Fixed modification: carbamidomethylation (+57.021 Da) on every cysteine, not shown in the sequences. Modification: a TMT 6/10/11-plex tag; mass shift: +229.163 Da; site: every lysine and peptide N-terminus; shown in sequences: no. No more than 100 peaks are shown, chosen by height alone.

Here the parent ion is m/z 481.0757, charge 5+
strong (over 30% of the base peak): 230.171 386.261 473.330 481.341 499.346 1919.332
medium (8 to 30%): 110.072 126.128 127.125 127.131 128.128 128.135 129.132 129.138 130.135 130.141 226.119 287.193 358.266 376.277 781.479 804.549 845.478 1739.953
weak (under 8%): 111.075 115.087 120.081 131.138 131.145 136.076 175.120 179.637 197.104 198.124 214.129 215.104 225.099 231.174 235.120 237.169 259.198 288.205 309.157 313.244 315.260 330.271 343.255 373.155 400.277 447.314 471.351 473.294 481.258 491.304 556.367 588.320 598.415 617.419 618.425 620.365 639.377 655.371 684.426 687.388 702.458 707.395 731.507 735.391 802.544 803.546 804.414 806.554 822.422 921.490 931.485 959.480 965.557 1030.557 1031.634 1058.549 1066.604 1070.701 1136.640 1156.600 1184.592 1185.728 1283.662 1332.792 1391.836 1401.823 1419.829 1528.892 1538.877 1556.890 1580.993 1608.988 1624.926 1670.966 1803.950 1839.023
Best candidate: GVIVDKDFSHPQM[Oxidation]PK
How sure: very high
PTMs: oxidation on M13
Precursor mass error: -0.9 ppm
Matched intensity: 66%
Cleavages seen: 12 of 14
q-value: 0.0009
Protein: T-complex protein 1 subunit epsilon (CCT5, P48643)
Position in protein: 227-241
Species: Homo sapiens
Neutral mass: 2400.342 Da
Peak annotations: {"110.072": "imm H", "111.075": "imm H iso1", "120.081": "imm F", "126.128": "reporter", "127.125": "reporter", "127.131": "reporter", "128.128": "reporter", "128.135": "reporter", "129.132": "reporter", "129.138": "reporter", "130.135": "reporter", "130.141": "reporter", "131.138": "reporter", "131.145": "reporter", "197.104": "internal-SH-CO", "198.124": "internal-PQ-CO", "215.104": "internal-VD", "225.099": "internal-SH", "226.119": "internal-PQ", "230.171": "cleaved tag", "231.174": "cleaved tag iso1", "235.120": "internal-HP", "237.169": "y2^2", "259.198": "a1", "287.193": "b1", "358.266": "a2", "373.155": "internal-PQM[Oxidation]", "376.277": "y1", "386.261": "b2", "471.351": "a3", "473.294": "internal-DK", "473.330": "y2", "499.346": "b3", "556.367": "y3-CH4SO", "588.320": "internal-DKD", "598.415": "b4", "620.365": "y3", "684.426": "y4-CH4SO", "687.388": "internal-VDKD", "707.395": "internal-KDFS", "735.391": "internal-DKDF", "781.479": "y5-CH4SO", "845.478": "y5", "1070.701": "b6", "1185.728": "b7", "1332.792": "b8", "1391.836": "a9", "1401.823": "b9-H2O", "1419.829": "b9", "1528.892": "a10", "1538.877": "b10-H2O", "1556.890": "b10", "1624.926": "y10-CH4SO", "1739.953": "y11-CH4SO", "1803.950": "y11", "1839.023": "y12-CH4SO"}

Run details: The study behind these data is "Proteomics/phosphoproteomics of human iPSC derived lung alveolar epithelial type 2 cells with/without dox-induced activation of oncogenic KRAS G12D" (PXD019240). The sample material stems from Homo sapiens. Conditions of this sample: strain: iPSC line with NKX2-1 GFP and SFTPC tdTomato reporters; material: iPSC-derived alveolar epithelial type 2 cells; genotype: doxycycline-inducible KRAS G12D in AAVS1; extract: whole proteome; tmt mix: doxycycline vs vehicle. Digest: trypsin. Spectra from Q Exactive HF-X. The peak lists were processed by MaxQuant, which moves fragments of known charge to their 1+ m/z.